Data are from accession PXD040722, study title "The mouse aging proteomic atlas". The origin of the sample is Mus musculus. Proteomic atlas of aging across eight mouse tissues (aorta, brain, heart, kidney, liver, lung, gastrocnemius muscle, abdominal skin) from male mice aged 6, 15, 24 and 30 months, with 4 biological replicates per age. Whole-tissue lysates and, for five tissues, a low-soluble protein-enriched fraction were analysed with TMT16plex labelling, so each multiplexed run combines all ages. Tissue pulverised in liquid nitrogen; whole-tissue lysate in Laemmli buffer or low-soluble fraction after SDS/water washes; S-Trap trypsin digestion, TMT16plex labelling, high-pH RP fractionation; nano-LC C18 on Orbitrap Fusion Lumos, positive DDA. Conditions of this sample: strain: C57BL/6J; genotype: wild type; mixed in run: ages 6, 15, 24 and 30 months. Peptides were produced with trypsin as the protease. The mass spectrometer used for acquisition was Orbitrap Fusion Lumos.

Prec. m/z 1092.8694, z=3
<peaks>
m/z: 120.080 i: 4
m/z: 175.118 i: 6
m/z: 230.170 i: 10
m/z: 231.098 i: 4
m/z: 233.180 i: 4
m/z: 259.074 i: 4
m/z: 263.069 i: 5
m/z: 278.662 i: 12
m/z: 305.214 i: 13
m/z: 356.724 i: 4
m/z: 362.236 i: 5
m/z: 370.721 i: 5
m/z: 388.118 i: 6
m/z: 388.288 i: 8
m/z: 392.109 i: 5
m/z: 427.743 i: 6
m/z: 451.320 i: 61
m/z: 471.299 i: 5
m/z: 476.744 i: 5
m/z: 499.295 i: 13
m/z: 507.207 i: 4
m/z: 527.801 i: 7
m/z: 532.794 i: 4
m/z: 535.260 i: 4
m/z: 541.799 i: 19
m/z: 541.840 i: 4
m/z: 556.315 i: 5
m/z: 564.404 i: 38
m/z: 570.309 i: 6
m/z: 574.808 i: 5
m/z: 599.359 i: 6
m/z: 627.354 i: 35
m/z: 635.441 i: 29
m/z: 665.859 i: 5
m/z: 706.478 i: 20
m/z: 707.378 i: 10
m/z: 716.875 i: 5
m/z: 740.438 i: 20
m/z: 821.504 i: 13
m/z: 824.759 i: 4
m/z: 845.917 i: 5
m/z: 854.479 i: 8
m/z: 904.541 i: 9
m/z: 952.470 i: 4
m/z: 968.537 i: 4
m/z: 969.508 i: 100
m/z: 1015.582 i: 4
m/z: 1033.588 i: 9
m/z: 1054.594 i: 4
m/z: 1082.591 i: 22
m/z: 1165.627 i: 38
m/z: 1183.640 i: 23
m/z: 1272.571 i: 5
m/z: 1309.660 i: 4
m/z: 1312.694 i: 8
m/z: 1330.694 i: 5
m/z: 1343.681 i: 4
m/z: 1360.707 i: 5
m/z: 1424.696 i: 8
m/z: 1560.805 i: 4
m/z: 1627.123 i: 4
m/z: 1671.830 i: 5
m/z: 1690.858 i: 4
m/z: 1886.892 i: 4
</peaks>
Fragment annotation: 451.32 is y1 +K[TMTpro]; 564.40 is y2 +L; 635.44 is y3 +A; 706.48 is y4 +A; 821.50 is y5 +D; 968.54 is y6 +M[Oxidation]; 362.24 is b1 +[TMTpro]-G; 499.30 is b2 +H; 556.32 is b3 +G; 278.66 is b3^2+; 627.35 is b4 +A; 740.44 is b5 +L; 370.72 is b5^2+; 854.48 is b6 +N; 427.74 is b6^2+; 969.51 is b7 +D; 1082.59 is b8 +L; 541.80 is b8^2+; 1183.64 is b9 +T; 665.86 is b10^2+ +F; 1560.81 is b12 +TE; 952.47 is b15^2+ +EVD; 904.54 is y6-CH4SO; 1033.59 is y7-CH4SO; 1309.66 is y9-CH4SO; 1424.70 is y10-CH4SO; 476.74 is b7-NH3^2+; 532.79 is b8-H2O^2+; 1165.63 is b9-H2O; 1312.69 is b10-H2O; 707.38 is b11-H2O^2+; 1671.83 is b13-H2O; 471.30 is a2; 599.36 is a4; 1054.59 is a8; 231.10 is int TE; 263.07 is int DM[Oxidation]; 392.11 is int DM[Oxidation]E; 507.21 is int FTEE; 120.08 is imm. F; 305.21 is cleaved tag
Assignment: [TMTpro]-GHGALNDLTFTEEVDM[Oxidation]EEM[Oxidation]DAALK[TMTpro]
Match confidence: 99%
Modifications: a TMTpro tag on the N-terminus, oxidation on M16, oxidation on M19 and a TMTpro tag on K24 | Matched intensity: 84% | Bonds covered: 18 of 23 | Protein's organism: Mus musculus | Order taken from the database: T11-E12, E13-D15, M16-E18